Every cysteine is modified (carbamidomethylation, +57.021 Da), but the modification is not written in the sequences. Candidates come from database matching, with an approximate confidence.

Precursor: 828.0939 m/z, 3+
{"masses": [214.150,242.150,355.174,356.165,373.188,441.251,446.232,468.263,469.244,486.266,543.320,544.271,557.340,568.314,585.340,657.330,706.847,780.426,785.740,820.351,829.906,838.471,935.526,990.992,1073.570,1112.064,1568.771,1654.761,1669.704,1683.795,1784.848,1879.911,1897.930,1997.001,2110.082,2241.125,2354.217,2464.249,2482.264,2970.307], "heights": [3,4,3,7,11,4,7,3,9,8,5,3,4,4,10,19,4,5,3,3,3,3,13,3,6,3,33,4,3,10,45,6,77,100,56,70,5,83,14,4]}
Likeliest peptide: QLMIVITDGVSHDRDKLDEAAR
Match confidence: 99%
Calculated mass: 2481.2646 Da
Mass error: -1.9 ppm
Share of listed intensity explained: 75%
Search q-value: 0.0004
Species: Mus musculus
Precursor neutral mass: 2481.260 Da
Stretches of unproven order: G9-V10, S11-D13, R14-D18, E19-R22
Matched peaks: b2 at 242.150 | b3-H2O at 355.174 | b3-NH3 at 356.165 | b3 at 373.188 | y4 at 446.232 | b4-H2O at 468.263 | b4-NH3 at 469.244 | b4 at 486.266 | b5-NH3 at 568.314 | b5 at 585.340 | y12++ at 706.847 | y9 at 1073.570 | y20-H2O++ at 1112.064 | y14 at 1568.771 | y15 at 1683.795 | y16 at 1784.848 | y17-H2O at 1879.911 | y17 at 1897.930 | y18 at 1997.001 | y19 at 2110.082 | y20 at 2241.125 | y21 at 2354.217 | prec at 2482.264

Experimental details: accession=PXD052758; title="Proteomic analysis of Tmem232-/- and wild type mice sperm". Taxonomy: Mus musculus. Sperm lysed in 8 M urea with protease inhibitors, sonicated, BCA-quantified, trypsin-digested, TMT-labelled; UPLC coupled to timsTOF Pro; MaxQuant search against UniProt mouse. Sample details: material: sperm from caudal epididymis; time: 8 weeks old; multiplexed genotypes: Tmem232 knockout and wild type. Proteolysis: trypsin. The instrument in this experiment was timsTOF Pro. Fragment peaks have been charge-reduced to 1+ wherever their charge could be determined.